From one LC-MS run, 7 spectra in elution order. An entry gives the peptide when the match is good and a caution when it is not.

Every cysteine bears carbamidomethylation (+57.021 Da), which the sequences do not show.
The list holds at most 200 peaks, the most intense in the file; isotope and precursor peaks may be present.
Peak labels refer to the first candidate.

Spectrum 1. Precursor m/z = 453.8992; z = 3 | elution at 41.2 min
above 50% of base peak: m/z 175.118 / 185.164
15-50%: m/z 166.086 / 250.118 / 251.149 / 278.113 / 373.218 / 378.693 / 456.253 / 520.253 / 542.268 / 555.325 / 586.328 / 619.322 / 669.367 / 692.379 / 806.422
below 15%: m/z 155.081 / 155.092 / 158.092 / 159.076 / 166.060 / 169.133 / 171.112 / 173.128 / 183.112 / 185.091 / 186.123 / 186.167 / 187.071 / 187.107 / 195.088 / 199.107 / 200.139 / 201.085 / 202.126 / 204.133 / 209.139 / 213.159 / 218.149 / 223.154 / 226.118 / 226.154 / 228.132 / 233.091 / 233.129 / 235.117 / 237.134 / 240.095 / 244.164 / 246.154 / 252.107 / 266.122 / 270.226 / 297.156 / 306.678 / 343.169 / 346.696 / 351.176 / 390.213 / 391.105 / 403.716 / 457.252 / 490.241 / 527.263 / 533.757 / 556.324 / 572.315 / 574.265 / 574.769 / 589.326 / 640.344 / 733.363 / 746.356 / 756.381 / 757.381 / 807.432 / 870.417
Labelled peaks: {"175.118": "y1 +R", "373.218": "y3 +PT", "520.253": "y4 +M[Oxidation]", "619.322": "y5 +V", "756.381": "y6 +H", "378.693": "y6 2+", "870.417": "y7 +N", "574.265": "y9 2+ +NY", "213.159": "b2 +VI", "158.092": "y1-NH3", "456.253": "y4-CH4SO", "555.325": "y5-CH4SO", "692.379": "y6-CH4SO", "346.696": "y6-CH4SO 2+", "806.422": "y7-CH4SO", "542.268": "y9-CH4SO 2+", "533.757": "b9-H2O 2+", "185.164": "a2", "351.176": "int. NHV", "186.167": "a2 13C", "457.252": "y4-CH4SO 13C", "556.324": "y5-CH4SO 13C", "574.769": "y9 2+ 13C", "807.432": "y7-CH4SO 13C"}
Potential peptides:
1. VINYNHVM[Oxidation]PTR: 75%

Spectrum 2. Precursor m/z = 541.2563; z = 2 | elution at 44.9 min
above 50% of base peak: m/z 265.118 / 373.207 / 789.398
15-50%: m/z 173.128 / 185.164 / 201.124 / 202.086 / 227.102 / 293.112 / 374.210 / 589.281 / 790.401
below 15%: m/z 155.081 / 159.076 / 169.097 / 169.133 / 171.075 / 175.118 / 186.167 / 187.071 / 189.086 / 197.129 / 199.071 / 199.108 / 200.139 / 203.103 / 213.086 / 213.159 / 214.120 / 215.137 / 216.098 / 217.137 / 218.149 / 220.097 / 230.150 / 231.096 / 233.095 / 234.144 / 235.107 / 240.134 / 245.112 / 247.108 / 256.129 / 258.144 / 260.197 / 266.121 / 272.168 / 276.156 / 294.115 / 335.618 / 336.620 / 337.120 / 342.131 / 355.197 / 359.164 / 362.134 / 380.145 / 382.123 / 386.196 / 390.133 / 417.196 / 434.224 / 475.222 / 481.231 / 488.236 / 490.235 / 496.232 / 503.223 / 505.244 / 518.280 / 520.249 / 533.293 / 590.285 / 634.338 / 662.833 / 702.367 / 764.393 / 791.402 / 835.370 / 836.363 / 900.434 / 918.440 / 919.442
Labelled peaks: -
Potential peptides: no reliable match

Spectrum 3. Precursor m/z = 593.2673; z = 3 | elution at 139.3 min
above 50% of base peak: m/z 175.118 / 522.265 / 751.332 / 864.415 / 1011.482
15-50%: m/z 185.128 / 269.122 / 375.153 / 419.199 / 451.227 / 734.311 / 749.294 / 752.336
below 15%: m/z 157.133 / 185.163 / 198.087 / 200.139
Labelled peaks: {"175.118": "y1 +R", "451.227": "y3 +FE", "522.265": "y4 +A", "751.332": "y6 +ND", "864.415": "y7 +I", "1011.482": "y8 +F", "734.311": "y6-NH3", "749.294": "b7-H2O", "752.336": "y6 13C"}
Potential peptides:
1. SMSIM[Oxidation]NSFINDAFER: 50%
2. SM[Oxidation]SIMNSFINDAFER: 25%
Same sequence; the site is what is uncertain.

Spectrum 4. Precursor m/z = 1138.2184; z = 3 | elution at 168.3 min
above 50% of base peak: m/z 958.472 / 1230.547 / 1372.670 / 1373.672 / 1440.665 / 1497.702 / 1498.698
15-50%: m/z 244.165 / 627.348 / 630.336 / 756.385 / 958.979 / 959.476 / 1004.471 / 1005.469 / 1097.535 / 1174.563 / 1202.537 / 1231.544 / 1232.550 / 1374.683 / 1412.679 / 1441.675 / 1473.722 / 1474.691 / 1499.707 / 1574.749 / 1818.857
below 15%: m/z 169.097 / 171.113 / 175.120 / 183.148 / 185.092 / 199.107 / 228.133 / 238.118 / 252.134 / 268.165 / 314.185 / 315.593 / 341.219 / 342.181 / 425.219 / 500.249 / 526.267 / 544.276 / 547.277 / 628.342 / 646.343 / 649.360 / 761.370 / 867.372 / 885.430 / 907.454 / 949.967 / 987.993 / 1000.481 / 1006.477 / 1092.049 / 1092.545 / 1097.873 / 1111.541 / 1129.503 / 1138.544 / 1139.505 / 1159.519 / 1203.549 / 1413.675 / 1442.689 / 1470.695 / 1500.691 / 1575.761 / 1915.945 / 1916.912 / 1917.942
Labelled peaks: {"244.165": "y2 +PK", "547.277": "y5 +SSE", "646.343": "y6 +V", "761.370": "y7 +D", "1004.471": "y9 +GW", "1174.563": "y11 +GI", "1372.670": "y13 +PT", "1473.722": "y14 +T", "1574.749": "y15 +T", "1818.857": "y17 +PF", "1915.945": "y18 +P", "958.472": "y18 2+", "1092.049": "y21 2+ +PLG", "627.348": "b5", "756.385": "b6 +E", "885.430": "b7 +E", "500.249": "b9 2+ +GG", "1159.519": "b10 +C", "1230.547": "b11 +A", "1440.665": "b13 +PL", "1497.702": "b14 +G", "628.342": "y6-H2O", "949.967": "y18-NH3 2+", "1111.541": "b21-NH3 2+", "1412.679": "a13", "169.097": "int. AP", "171.113": "int. LG", "199.107": "int. TP", "228.133": "int. GIG", "252.134": "int. GPP", "268.165": "int. PLG", "342.181": "int. PPF", "544.276": "int. PPFTT", "958.979": "y18 2+ 13C", "959.476": "y18 2+ 13C2", "1005.469": "y9 13C", "1006.477": "y9 13C2", "1092.545": "y21 2+ 13C", "1231.544": "b11 13C", "1232.550": "b11 13C2", "1373.672": "y13 13C", "1374.683": "y13 13C2", "1413.675": "a13 13C", "1441.675": "b13 13C", "1442.689": "b13 13C2", "1498.698": "b14 13C", "1499.707": "b14 13C2", "1575.761": "y15 13C"}
Potential peptides:
1. LRLD[Methyl]DEEGGCAPLGPPFTTPTGIGWDVSSEPK: 35%
2. LRLDD[Methyl]EEGGCAPLGPPFTTPTGIGWDVSSEPK: 35%
3. LR[Methyl]LDDEEGGCAPLGPPFTTPTGIGWDVSSEPK: 20%
Same sequence; the site is what is uncertain.

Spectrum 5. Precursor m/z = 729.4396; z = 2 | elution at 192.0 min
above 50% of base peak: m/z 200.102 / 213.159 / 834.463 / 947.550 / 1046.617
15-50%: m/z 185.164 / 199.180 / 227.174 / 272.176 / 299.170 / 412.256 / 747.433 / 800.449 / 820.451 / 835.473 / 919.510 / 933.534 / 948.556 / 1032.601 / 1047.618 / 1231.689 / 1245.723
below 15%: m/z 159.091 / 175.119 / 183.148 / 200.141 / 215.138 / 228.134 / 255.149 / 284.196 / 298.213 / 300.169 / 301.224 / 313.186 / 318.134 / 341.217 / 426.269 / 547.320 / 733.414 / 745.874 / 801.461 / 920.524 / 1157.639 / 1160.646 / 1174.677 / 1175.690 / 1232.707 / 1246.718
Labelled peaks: {"175.119": "y1 +R", "547.320": "y5", "747.433": "y7 +SL", "834.463": "y8 +S", "947.550": "y9 +I", "1046.617": "y10 +V", "1174.677": "y11 +Q", "1245.723": "y12 +A", "213.159": "b2 +LV", "284.196": "b3 +A", "412.256": "b4 +Q", "1157.639": "y11-NH3", "185.164": "a2", "200.102": "int. AQ", "200.141": "int. QV-CO", "215.138": "int. LT", "228.134": "int. QV", "299.170": "int. VAQ", "341.217": "int. QVI", "835.473": "y8 13C", "948.556": "y9 13C", "1047.618": "y10 13C", "1175.690": "y11 13C", "1246.718": "y12 13C"}
Potential peptides:
1. LVAQVISSLTASLR: 75%
2. LIGQIVSSITASLR: 15%

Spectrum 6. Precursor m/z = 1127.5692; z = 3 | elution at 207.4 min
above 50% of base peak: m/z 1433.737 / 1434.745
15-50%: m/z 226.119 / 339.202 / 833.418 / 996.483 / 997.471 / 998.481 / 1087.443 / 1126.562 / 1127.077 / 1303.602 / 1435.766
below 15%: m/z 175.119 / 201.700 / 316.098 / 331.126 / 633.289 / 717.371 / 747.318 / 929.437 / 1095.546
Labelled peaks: {"175.119": "y1 +R", "633.289": "y5", "833.418": "y7 +SL", "996.483": "y8 +Y", "1095.546": "y9 +V", "1433.737": "y12 +PQL", "717.371": "y12 2+", "1303.602": "b12", "1126.562": "prec 3+", "226.119": "int. PQ", "331.126": "int. SNE", "339.202": "int. LPQ", "1434.745": "y12 13C"}
Potential peptides:
1. LANYNDELAEAVVSNEVLPQLVYSLSEQNR at M+3: 55%

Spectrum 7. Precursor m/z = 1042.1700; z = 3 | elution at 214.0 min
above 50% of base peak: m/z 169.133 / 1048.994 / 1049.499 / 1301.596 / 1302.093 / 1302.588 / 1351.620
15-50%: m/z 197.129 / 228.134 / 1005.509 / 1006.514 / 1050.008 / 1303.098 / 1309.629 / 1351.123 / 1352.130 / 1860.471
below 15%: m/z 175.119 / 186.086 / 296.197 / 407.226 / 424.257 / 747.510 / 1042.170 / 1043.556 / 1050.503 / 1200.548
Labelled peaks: {"175.119": "y1 +R", "1005.509": "y8", "1048.994": "y18 2+", "1301.596": "y22 2+", "1351.123": "y23 2+ +V", "228.134": "b2 +LN", "424.257": "b4 +PV", "407.226": "b4-NH3", "1042.170": "prec 3+", "169.133": "int. PV-CO", "197.129": "int. PV", "296.197": "int. PVV", "1006.514": "y8 13C", "1049.499": "y18 2+ 13C", "1050.008": "y18 2+ 13C2", "1050.503": "y18 2+ 13C3", "1302.093": "y22 2+ 13C", "1302.588": "y22 2+ 13C2", "1303.098": "y22 2+ 13C3", "1351.620": "y23 2+ 13C", "1352.130": "y23 2+ 13C2"}
Potential peptides:
1. LNPVVGFWDPLDIVNDDTSPETIGWFR and a sodium ion in place of a proton (+21.982 Da), position not fixed by the fragments: 40%

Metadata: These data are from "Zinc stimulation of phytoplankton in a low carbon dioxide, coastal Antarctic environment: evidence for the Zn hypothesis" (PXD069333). Proteolytic enzyme: trypsin. Recorded on Orbitrap Fusion.